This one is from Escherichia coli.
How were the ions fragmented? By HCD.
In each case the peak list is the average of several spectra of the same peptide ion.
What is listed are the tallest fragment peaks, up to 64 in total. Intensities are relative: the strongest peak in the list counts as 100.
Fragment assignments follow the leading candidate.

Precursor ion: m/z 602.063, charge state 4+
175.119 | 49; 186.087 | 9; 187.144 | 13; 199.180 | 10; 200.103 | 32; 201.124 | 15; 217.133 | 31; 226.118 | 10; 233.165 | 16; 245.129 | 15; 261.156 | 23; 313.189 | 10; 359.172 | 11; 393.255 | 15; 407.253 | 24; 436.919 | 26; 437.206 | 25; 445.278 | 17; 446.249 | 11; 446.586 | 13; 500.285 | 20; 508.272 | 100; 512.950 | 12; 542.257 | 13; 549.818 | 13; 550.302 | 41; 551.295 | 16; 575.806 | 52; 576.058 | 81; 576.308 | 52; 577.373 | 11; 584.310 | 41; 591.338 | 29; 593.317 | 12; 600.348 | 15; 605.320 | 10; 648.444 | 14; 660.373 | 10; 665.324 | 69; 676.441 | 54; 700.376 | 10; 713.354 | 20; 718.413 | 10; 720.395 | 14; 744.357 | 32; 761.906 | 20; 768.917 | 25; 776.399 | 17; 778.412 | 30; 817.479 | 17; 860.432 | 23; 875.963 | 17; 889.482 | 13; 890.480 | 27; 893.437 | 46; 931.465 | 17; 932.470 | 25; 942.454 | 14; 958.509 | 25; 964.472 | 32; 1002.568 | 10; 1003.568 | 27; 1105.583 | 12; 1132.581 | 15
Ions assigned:
175.119: y1 +R
550.302: y4 +IFD
665.324: y5 +D
778.412: y6 +I
893.437: y7 +D
964.472: y8 +A
744.357: y12++
542.257: y9-H2O++
Call: IGMPLLVHGEVT[+57.0215]HADIDIFDR 90%
Monoisotopic mass: 2404.2209 Da
Backbone bonds with an ion: 7 of 20